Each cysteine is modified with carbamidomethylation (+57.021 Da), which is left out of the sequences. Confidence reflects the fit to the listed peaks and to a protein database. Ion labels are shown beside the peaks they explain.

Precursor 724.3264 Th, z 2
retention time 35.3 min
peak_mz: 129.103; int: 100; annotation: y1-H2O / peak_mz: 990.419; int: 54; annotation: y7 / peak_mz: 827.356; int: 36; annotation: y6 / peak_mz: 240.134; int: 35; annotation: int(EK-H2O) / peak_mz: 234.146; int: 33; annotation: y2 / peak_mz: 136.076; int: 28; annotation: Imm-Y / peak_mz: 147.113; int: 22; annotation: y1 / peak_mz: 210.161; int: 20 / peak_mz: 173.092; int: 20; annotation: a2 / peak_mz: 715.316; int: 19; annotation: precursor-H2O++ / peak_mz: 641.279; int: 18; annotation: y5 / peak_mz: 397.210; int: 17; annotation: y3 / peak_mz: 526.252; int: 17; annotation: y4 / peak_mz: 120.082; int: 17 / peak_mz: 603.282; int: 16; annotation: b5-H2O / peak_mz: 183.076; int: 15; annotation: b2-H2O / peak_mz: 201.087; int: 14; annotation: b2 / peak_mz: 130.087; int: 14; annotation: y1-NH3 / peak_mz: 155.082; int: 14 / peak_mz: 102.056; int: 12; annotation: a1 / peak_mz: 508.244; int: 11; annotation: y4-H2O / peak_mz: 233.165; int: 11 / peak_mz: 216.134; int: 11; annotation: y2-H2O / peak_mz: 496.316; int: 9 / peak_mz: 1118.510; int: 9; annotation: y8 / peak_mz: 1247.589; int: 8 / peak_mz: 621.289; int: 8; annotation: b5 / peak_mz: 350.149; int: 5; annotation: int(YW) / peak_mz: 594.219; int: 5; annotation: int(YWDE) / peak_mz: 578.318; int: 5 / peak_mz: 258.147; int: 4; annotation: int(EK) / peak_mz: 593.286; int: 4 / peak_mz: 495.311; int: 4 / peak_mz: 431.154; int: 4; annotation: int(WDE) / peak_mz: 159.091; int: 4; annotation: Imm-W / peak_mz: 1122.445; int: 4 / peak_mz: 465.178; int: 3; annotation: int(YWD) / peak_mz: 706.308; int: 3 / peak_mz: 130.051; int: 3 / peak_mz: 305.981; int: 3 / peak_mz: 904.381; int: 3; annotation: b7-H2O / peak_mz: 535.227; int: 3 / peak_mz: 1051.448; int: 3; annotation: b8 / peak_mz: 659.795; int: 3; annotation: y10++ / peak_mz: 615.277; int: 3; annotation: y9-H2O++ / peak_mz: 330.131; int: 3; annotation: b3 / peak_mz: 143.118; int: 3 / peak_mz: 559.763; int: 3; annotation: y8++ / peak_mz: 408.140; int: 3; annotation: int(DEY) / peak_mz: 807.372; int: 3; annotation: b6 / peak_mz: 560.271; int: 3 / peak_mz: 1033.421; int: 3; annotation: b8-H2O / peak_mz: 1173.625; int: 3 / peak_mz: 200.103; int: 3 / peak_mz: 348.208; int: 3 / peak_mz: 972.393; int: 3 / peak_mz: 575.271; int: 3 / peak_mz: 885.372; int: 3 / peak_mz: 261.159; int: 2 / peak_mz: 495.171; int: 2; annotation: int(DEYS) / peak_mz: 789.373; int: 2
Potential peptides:
1. EAEKYWDEYSK, fairly confident
Chemical formula: C66H90N14O23
Calculated mass: 1446.6303 Da
Share of listed intensity explained: 81%
Cleavages seen: 10 of 10
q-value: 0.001
Source protein: Uncharacterized protein (CD630_15810, Q186D6)
Taxon: Clostridioides difficile
Specificity: one end was not made by the enzyme

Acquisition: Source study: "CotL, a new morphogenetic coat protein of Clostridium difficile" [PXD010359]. The sample under study is from Clostridioides difficile 630. Conditions of this sample: strain: 630; material: spores; extract: total spore proteins, urea 8 M. The proteins underwent trypsin digestion. Acquisition: HCD on Q Exactive HF.